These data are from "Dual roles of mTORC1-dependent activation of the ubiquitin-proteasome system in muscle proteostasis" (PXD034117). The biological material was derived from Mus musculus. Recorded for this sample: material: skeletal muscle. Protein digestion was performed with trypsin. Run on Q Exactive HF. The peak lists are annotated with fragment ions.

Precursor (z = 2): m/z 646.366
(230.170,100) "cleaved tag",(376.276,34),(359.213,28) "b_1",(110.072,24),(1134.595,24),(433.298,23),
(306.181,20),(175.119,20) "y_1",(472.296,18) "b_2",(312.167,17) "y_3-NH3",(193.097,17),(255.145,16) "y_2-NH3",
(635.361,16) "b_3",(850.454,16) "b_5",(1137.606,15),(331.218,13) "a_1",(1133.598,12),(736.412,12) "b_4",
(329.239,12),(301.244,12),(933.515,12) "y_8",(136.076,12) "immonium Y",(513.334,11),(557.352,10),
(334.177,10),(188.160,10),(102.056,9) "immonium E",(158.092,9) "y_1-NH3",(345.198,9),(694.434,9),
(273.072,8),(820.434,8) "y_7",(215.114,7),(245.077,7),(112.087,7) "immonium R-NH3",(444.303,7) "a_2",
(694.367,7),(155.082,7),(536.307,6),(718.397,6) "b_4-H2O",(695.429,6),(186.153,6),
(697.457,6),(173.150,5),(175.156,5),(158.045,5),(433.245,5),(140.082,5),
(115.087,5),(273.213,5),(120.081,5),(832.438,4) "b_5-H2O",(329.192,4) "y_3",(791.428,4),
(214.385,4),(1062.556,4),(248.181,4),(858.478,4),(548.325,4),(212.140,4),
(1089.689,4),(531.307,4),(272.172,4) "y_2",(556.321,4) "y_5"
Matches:
1. (tmt)-EIYTNLGPR [very strong, 99%]
Molecular formula: C55[13C]4H95N14[15N]O17 | Explained intensity: 47% | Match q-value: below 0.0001 | Source protein: Ubiquitin carboxyl-terminal hydrolase 9X (Usp9x, P70398) | Protein positions: 795-803 | Protein's organism: Mus musculus | Observed mass: 1290.717 Da | Order not shown by the fragments: none